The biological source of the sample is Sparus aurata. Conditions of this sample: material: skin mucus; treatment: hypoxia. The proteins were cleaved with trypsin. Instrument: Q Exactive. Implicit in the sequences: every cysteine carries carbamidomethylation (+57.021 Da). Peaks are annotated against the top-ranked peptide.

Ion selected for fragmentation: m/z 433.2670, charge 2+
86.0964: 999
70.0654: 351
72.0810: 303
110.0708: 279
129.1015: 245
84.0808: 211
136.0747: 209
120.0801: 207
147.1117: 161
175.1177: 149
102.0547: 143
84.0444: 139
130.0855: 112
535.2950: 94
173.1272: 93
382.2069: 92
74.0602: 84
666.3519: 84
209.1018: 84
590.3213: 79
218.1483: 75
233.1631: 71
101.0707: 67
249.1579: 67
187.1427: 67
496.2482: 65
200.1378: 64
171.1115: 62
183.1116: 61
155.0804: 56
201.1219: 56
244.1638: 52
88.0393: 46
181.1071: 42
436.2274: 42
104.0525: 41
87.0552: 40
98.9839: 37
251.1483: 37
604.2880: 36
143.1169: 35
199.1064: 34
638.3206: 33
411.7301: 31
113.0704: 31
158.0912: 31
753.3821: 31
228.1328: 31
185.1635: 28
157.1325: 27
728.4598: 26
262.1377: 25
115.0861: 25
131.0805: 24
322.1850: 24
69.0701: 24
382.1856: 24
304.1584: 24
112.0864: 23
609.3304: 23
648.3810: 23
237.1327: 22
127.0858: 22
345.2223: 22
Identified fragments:
147.1117	y1+ +K
218.1483	y2+ +A
728.4598	y7+
209.1018	b2+ +HA
322.1850	b3+ +L
436.2274	b4+ +N
535.2950	b5+ +V
648.3810	b6+ +L
129.1015	y1-H2O+
130.0855	y1-NH3+
200.1378	y2-H2O+
201.1219	y2-NH3+
181.1071	a2+
72.0810	immonium V
84.0808	immonium K-NH3
86.0964	immonium L/I
87.0552	immonium N
110.0708	immonium H
Ranking:
* HALNVLAK (high)
PTMs: none
Error: +1.5 ppm
Matched intensity: 49%
Precursor neutral mass: 864.519 Da
Order taken from the database: none